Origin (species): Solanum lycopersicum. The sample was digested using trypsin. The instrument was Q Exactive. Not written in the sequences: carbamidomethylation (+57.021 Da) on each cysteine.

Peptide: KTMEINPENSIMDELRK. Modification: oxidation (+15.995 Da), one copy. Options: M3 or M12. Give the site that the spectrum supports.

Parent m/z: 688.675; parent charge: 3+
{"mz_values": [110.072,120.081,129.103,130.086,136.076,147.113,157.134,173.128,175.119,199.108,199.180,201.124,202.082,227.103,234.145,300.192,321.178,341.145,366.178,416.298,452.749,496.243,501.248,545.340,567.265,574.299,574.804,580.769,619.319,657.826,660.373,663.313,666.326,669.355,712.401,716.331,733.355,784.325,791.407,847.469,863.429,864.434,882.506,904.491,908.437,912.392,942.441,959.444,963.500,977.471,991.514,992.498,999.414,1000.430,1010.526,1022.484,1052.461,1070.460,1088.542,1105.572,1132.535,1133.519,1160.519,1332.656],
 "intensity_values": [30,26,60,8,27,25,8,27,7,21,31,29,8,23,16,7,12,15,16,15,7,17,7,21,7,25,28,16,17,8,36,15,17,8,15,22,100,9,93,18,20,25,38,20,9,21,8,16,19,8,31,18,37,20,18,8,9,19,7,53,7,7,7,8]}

Modification site M3, peptide KTM[Oxidation]EINPENSIMDELRK. b(6) at 733.355, y(6) at 791.407 and y(9) at 1105.572 can be matched with the modification on M3, but not with it on M12.

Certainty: very strong
Assigned peaks: {"129.10": "y(1)-H2O", "130.09": "y(1)-NH3", "147.11": "y(1)", "341.15": "int(NPE)", "416.30": "y(3)", "452.75": "y(7)²⁺", "545.34": "y(4)", "580.77": "b(10)²⁺", "619.32": "b(5)", "657.83": "y(11)-NH3²⁺", "660.37": "y(5)", "666.33": "y(11)²⁺", "669.36": "b(6)-CH4SO", "716.33": "b(6)-NH3", "733.36": "b(6)", "791.41": "y(6)", "904.49": "y(7)", "942.44": "b(8)-NH3", "959.44": "b(8)", "991.51": "y(8)", "1088.54": "y(9)-NH3", "1105.57": "y(9)", "1132.54": "a(10)", "1160.52": "b(10)"}